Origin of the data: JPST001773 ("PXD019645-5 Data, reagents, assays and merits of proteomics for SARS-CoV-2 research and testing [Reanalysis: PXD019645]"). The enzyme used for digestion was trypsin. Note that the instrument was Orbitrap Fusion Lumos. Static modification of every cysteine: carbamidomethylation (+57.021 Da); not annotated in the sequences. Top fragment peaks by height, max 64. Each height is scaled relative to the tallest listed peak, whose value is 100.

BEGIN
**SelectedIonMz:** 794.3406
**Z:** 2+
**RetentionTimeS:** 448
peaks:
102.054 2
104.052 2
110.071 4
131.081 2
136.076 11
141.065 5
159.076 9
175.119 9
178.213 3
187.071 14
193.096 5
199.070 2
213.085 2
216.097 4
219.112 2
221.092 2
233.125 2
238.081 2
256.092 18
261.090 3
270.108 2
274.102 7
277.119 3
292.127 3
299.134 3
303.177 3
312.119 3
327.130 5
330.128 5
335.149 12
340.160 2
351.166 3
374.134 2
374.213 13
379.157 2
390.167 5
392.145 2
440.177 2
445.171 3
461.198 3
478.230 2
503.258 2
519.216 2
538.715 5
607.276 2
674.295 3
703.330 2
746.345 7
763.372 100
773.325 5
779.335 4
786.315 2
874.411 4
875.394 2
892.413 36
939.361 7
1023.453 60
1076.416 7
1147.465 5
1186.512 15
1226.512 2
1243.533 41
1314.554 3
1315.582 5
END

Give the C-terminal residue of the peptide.
That is arginine (R).

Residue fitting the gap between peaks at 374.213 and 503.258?
The gap comes to 129.045. The residue that fits is glutamate (E), residue mass 129.043.

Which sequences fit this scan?
GESAGYMEPYEAQR 99%

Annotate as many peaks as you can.
imm. E 102.054, imm. M 104.052, imm. Y 136.076, a2+ 159.076, y1+ 175.119, b2+ 187.071, int(GY-CO) 193.096, int(SAG) 216.097, int(GY) 221.092, b3-H2O+ 256.092, int(ME) 261.090, b3+ 274.102, int(AGY) 292.127, y2+ 303.177, b4-H2O+ 327.130, y3+ 374.213, int(SAGY) 379.157, int(EPY) 390.167, int(PYEA) 461.198, y4+ 503.258, y6-NH3+ 746.345, y6+ 763.372, y7-H2O+ 874.411, y7-NH3+ 875.394, y7+ 892.413, y8+ 1023.453, y9+ 1186.512, y10-NH3+ 1226.512, y10+ 1243.533

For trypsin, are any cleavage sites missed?
It has none.